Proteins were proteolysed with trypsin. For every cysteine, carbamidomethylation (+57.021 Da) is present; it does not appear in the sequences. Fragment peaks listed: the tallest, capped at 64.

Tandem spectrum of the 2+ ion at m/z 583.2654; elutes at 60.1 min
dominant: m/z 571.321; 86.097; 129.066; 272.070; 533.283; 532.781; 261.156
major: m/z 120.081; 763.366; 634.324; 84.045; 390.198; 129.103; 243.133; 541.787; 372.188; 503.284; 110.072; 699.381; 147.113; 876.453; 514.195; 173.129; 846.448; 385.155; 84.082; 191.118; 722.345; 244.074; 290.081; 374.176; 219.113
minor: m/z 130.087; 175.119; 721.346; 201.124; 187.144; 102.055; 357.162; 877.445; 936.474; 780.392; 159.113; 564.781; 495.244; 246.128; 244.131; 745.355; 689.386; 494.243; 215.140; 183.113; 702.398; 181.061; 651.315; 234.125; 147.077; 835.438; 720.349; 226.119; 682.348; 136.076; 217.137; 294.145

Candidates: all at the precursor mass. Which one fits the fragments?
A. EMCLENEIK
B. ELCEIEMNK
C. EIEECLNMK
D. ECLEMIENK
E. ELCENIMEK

Candidate D. Matching b and y ions: 2 for A, 5 for B, 2 for C, 8 for D and 4 for E.

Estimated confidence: firm, 99%
Fragment ions: 84.045 (Imm-E-H2O); 84.082 (Imm-K-NH3); 86.097 (Imm-L/I); 102.055 (a1); 129.103 (y1-H2O); 130.087 (y1-NH3); 147.113 (y1); 244.131 (y2-NH3); 261.156 (y2); 272.070 (b2-H2O); 290.081 (b2); 372.188 (y3-H2O); 374.176 (internal LEM); 385.155 (b3-H2O); 390.198 (y3); 503.284 (y4); 514.195 (b4-H2O); 634.324 (y5); 745.355 (y6-H2O); 763.366 (y6); 876.453 (y7)